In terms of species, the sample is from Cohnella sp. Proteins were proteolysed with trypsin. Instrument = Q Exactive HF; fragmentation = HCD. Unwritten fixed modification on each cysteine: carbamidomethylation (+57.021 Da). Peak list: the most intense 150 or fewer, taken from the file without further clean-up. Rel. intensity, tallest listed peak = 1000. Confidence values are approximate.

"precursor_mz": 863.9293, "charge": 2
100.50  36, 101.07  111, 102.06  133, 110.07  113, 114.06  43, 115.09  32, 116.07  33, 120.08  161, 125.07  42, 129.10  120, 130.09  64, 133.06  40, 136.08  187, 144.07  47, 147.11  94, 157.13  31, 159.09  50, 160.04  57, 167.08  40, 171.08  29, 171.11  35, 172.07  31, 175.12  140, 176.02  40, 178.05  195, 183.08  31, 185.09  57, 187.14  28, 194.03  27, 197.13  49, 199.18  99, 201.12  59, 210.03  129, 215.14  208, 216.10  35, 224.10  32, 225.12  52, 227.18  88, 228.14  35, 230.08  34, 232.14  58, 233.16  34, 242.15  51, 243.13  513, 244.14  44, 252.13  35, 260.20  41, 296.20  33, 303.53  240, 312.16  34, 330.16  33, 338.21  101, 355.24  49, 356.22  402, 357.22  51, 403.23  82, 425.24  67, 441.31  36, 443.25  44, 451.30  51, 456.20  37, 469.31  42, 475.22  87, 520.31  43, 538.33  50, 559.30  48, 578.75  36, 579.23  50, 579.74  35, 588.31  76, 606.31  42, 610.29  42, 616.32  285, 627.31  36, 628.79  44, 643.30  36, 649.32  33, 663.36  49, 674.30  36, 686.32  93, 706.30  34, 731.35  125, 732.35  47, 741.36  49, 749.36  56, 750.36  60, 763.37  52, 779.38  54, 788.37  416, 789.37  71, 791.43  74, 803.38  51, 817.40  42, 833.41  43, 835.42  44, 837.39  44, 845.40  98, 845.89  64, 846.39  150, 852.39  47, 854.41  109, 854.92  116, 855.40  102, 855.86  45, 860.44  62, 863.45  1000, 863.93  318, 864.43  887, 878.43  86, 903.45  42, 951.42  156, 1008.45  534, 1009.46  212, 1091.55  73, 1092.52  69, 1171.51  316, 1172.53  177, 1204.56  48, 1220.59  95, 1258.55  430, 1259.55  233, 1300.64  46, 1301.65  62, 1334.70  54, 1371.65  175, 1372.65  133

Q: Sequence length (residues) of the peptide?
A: Number of residues: 17.

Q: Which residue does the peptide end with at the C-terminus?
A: Arginine, symbol R.

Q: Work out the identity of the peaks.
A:
102.06,a1
136.08,Y immonium
172.07,int. GGG
175.12,y1
199.18,int. LL-CO
201.12,int. LS
215.14,a2
225.12,b2-H2O
227.18,int. LL
230.08,int. GDG
243.13,b2
244.14,b2 M+1
338.21,b3-H2O
356.22,b3
357.22,b3 M+1
441.31,a4
451.30,b4-H2O
469.31,b4
538.33,b5-H2O
559.30,y6
616.32,y7
686.32,y14++
731.35,y8
732.35,y8 M+1
788.37,y9
789.37,y9 M+1
855.40,parent-NH3++
863.93,parent++
951.42,y10
1008.45,y11
1009.46,y11 M+1
1171.51,y12
1258.55,y13
1259.55,y13 M+1
1371.65,y14
1372.65,y14 M+1

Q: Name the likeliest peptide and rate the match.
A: ELLLSYGYGDGGGGVNR
How sure: 99%
Other possibilities: -

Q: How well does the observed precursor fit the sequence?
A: Referenced to the computed m/z of 863.9234, the error is +6.8 ppm.

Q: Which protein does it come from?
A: Alpha-mannosidase (DFP98_11259, A0A3D9JQN8, Cohnella phaseoli), residues 449 to 465 (other genes whose proteins hold it: 1).

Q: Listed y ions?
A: y1, y6, y7, y8, y9, y10, y11, y12, y13 and y14.